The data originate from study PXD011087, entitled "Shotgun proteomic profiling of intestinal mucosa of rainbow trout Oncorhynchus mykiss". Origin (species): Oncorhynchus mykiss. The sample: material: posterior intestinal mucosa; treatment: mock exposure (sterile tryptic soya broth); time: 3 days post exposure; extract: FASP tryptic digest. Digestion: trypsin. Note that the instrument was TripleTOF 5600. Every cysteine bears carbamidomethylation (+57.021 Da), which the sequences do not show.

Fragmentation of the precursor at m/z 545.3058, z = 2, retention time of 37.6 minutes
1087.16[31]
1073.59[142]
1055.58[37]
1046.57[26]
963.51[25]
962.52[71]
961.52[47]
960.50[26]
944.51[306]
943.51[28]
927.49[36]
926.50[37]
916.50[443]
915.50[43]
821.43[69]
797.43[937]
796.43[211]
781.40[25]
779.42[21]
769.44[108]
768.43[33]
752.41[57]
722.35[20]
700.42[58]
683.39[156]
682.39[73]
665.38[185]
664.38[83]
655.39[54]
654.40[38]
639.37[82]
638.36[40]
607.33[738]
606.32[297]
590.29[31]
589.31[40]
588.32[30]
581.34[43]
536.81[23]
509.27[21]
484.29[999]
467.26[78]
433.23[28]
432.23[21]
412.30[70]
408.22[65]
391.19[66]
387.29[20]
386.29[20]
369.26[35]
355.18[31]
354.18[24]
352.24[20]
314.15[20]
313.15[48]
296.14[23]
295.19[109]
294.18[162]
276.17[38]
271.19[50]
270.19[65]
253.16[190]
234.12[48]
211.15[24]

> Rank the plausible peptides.
1. LRVDPTNFK (99%)

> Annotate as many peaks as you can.
- b2-NH3, 253.16
- b2, 270.19
- y2-H2O, 276.17
- y2, 294.18
- internal PTN, 313.15
- b3-NH3, 352.24
- b3, 369.26
- y3-NH3, 391.19
- y3, 408.22
- b4-NH3, 467.26
- b4, 484.29
- y4, 509.27
- b5, 581.34
- y5, 606.32
- a6, 654.40
- b6-H2O, 664.38
- b6, 682.39
- a7, 768.43
- b7, 796.43

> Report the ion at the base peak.
The m/z 484.29 peak is b4, meaning the first 4 residues (LRVD), charge 1+.

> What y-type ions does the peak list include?
y2, y3, y4 and y5.

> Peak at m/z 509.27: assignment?
Ion y4 is the peak at m/z 509.27: the last 4 residues (TNFK), charge 1+.